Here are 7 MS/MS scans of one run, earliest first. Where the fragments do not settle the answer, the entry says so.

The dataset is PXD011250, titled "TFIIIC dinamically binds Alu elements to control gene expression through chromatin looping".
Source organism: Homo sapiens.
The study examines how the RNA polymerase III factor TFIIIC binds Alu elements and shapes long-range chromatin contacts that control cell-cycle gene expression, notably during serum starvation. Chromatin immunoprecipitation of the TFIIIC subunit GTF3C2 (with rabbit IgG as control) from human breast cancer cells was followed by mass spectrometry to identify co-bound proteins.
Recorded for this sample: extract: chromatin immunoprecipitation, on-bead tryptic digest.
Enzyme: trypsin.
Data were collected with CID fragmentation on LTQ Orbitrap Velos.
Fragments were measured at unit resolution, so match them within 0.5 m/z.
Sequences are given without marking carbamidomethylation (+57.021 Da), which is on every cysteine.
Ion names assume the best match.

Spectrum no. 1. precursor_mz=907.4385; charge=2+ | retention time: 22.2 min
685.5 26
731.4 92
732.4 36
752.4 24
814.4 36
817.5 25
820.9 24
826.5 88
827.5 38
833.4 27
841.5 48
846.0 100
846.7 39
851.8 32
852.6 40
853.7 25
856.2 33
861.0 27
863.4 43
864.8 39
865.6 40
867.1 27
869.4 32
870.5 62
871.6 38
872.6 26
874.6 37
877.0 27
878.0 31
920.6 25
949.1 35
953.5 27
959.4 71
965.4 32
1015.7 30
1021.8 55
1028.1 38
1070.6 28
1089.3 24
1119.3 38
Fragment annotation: -
Best candidate: unassigned

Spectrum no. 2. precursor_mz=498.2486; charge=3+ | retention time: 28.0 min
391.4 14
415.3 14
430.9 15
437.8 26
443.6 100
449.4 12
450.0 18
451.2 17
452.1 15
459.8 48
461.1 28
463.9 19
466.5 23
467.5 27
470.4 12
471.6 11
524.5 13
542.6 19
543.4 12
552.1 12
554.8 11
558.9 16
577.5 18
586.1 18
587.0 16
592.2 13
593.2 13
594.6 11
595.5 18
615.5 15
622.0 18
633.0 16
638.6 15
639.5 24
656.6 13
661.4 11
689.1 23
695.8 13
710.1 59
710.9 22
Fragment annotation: -
Best candidate: not identified

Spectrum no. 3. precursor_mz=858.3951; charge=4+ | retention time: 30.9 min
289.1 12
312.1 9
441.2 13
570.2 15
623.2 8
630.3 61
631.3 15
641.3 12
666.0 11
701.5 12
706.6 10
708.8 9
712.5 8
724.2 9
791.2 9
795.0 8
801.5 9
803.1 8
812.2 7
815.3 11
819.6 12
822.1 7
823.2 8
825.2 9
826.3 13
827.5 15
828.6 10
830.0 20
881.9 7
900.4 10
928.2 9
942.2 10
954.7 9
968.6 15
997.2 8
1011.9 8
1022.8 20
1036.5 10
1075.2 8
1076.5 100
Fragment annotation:
m/z 1076.5: y22²⁺
m/z 441.2: b9²⁺
m/z 1022.8: b21²⁺
Best candidate: ARDSPEPGAGLGIGDMAFEGDMGAAGGDGELGSPLR [40%]

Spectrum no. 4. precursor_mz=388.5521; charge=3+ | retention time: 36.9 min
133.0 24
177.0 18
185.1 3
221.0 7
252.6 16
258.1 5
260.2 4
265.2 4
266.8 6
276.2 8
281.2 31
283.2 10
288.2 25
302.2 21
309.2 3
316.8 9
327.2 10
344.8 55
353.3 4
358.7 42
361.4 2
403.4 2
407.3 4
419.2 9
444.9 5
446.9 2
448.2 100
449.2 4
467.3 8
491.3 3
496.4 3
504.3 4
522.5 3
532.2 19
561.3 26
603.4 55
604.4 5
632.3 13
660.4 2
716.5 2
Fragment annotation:
m/z 276.2: y2 +EK
m/z 448.2: y4 +GD
m/z 561.3: y5 +I
m/z 281.2: y5²⁺
m/z 632.3: y6 +A
m/z 316.8: y6²⁺
m/z 419.2: b3 +YRV
m/z 532.2: b4 +L
m/z 266.8: b4²⁺
m/z 603.4: b5 +A
m/z 716.5: b6 +I
m/z 358.7: b6²⁺
m/z 444.9: b8²⁺ +GD
m/z 258.1: y2-H2O
m/z 504.3: a4
m/z 302.2: b2-H2O or b5²⁺
m/z 449.2: y4 isotope
m/z 604.4: b5 isotope
Best candidate: YRVLAIGDEK [99%]

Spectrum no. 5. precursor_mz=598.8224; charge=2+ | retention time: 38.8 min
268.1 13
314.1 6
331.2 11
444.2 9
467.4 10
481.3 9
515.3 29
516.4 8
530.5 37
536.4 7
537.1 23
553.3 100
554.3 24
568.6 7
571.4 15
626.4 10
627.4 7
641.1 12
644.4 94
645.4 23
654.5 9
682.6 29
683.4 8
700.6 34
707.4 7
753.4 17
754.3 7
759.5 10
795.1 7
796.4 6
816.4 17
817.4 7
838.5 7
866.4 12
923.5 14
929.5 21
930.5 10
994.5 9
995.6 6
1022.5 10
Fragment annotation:
m/z 331.2: y3 +GVR
m/z 444.2: y4 +I
m/z 515.3: y5 +A
m/z 644.4: y6 +E
m/z 759.5: y7 +D
m/z 816.4: y8 +G
m/z 929.5: y9 +L
m/z 268.1: b2 +[Gln->pyro-Glu]-QR
m/z 553.3: b5 +LGD
m/z 753.4: b7 +EA
m/z 866.4: b8 +I
m/z 923.5: b9 +G
m/z 1022.5: b10 +V
m/z 314.1: y3-NH3
m/z 626.4: y6-H2O
m/z 536.4: b5-NH3
m/z 838.5: a8
m/z 994.5: a10
m/z 516.4: y5 isotope
m/z 554.3: b5 isotope
m/z 645.4: y6 isotope
m/z 754.3: b7 isotope
m/z 817.4: y8 isotope
m/z 930.5: y9 isotope
Best candidate: [Gln->pyro-Glu]-QRLGDEAIGVR [99%]

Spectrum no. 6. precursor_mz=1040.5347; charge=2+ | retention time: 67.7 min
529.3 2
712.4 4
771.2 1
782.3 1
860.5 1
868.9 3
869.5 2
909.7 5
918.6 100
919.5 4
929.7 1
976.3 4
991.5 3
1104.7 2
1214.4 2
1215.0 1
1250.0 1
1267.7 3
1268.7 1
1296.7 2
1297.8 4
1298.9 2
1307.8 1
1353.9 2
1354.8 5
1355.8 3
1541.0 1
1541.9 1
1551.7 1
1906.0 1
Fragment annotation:
m/z 529.3: y4
m/z 991.5: y8
m/z 1104.7: y9 +L
m/z 1267.7: y10 +Y
m/z 712.4: y11²⁺ +R
m/z 868.9: y14²⁺ +PSE
m/z 918.6: y15²⁺ +V
m/z 1551.7: b13
m/z 1906.0: b16 +QLL
m/z 909.7: y15-H2O²⁺
m/z 1268.7: y10 isotope
Best candidate: EDVPSERYLGYLEQLLR [99%]

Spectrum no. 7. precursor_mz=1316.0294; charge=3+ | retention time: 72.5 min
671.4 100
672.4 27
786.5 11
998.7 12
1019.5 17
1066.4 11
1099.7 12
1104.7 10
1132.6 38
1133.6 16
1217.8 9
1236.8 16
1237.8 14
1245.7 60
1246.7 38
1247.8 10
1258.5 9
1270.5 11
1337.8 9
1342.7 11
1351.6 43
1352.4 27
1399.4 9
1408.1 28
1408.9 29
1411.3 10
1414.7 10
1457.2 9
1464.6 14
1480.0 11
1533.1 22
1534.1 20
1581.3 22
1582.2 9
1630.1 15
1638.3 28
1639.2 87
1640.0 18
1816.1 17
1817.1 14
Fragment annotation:
m/z 671.4: y6
m/z 786.5: y7 +D
m/z 998.7: y9 +LV
m/z 1099.7: y10 +T
m/z 1236.8: y11 +H
m/z 1337.8: y12 +T
m/z 1408.9: y13 +A
m/z 1066.4: y20²⁺
m/z 1351.6: y26²⁺
m/z 1408.1: y27²⁺ +L
m/z 1464.6: y28²⁺ +L
m/z 1533.1: y29²⁺ +H
m/z 1019.5: b9
m/z 1132.6: b10 +L
m/z 1245.7: b11 +L
m/z 1342.7: b12 +P
m/z 1816.1: b17
m/z 1581.3: b30²⁺
m/z 1638.3: b31²⁺ +D
m/z 672.4: y6 isotope
m/z 1133.6: b10 isotope
m/z 1237.8: y11 isotope
m/z 1246.7: b11 isotope
m/z 1817.1: b17 isotope
Best candidate: SFFQAATEHLLPMGTALPLLEAQAATHTLVDPITGQR [90%]